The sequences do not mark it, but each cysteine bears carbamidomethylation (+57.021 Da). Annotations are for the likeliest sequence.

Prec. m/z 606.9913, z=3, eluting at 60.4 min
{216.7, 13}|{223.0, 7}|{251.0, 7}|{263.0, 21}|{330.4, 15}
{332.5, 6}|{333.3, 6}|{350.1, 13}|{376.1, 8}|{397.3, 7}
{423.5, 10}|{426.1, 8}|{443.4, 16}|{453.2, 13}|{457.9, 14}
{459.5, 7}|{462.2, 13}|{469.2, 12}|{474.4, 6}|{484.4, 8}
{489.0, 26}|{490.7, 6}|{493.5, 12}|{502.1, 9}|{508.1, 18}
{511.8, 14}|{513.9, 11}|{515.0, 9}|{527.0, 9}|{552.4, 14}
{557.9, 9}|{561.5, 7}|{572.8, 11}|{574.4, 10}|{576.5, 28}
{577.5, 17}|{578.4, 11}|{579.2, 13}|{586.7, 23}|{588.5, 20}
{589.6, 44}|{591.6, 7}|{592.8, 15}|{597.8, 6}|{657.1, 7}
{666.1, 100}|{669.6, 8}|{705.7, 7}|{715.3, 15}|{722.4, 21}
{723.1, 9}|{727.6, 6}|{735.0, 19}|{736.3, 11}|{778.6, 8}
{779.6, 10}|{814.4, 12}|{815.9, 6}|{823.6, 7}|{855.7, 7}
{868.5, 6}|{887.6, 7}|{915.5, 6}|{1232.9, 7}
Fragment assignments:
mz,ion
453.2,y8(2+)
666.1,y12(2+)
722.4,y13(2+) +L
263.0,b2 +DF
376.1,b3 +L
457.9,b8(2+)
723.1,b13(2+)
887.6,y8-H2O
557.9,b10(2+) or y10-H2O(2+)
Sequences that fit: {"DFLLPTNIISQSDLSR": "secure"}
PTMs: none | Molecular formula: C80H131N21O27 | Calculated mass: 1817.9523 Da | Precursor error: -0.1 ppm | Bonds covered: 5 of 15 | Neutral mass: 1817.952 Da

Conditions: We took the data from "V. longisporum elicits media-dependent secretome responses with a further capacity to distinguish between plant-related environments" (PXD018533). The origin of the sample is Verticillium longisporum. Sample details: strain: Vl43; material: culture supernatant (exoproteome); medium: simulated xylem medium; time: 4 days in test medium after 4 days pre-culture. Peptides were generated by digestion with trypsin. The instrument was LTQ Orbitrap Velos, and the fragmentation method was CID. The fragment scans are low resolution (about ±0.5 m/z).